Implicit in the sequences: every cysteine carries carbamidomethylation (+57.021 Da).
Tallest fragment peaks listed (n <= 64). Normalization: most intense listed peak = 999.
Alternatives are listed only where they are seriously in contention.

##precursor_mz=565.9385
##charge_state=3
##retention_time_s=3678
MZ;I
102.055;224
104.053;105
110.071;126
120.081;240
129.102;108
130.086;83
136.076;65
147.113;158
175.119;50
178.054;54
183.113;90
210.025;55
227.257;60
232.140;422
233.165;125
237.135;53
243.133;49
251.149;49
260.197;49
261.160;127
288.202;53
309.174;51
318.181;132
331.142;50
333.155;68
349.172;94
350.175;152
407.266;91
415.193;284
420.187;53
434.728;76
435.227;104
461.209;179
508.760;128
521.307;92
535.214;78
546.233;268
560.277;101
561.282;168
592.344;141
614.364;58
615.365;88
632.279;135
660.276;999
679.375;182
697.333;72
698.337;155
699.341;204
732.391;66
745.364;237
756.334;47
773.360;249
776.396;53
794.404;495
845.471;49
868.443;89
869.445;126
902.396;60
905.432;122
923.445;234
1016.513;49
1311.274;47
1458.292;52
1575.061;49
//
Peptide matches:
1) REEMNLEDSANFIK (99%)
Modified residues: none; Molecular formula: C71H114N20O26S; Theoretical neutral mass: 1694.7934 Da; Precursor mass error: +0.2 ppm; Bonds covered: 11 of 13; Precursor neutral mass: 1694.794 Da; Order not fixed by the main ion series: R1-E3
Peak labels: 660.276 b(5), 794.404 y(7), 415.193 b(3), 546.233 b(4), 773.360 b(6), 120.081 imm F, 745.364 a(6), 923.445 y(8), 102.055 imm E, 679.375 y(6), 147.113 y(1), 592.344 y(5), 632.279 a(5), 261.160 y(4)(2+), 905.432 y(8)-H2O, 129.102 y(1)-H2O, 104.053 imm M, 521.307 y(4), 407.266 y(3), 130.086 y(1)-NH3, 333.155 int ANF, 902.396 b(7), 776.396 y(7)-H2O, 420.187 int SANF, 260.197 y(2), 243.133 int LE, 756.334 b(6)-NH3

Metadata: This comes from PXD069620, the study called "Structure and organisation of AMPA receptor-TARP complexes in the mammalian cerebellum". Source organism: Sus scrofa domesticus. Synaptosomes were solubilised in digitonin or LMNG, with optional anti-GluA2 pre-depletion, then GluA4 complexes were purified by nanobody. Eluates were reduced, alkylated and trypsin-digested, then desalted on stage tips. Nano-LC C18 Q Exactive Plus DDA top15; MaxQuant LFQ/iBAQ. Sample conditions: material: cerebellar synaptosome AMPA receptor complexes; treatment: GluA4 nanobody (Nb74) pull-down. The proteins had been digested by trypsin. Spectra were recorded on Q Exactive Plus using HCD fragmentation.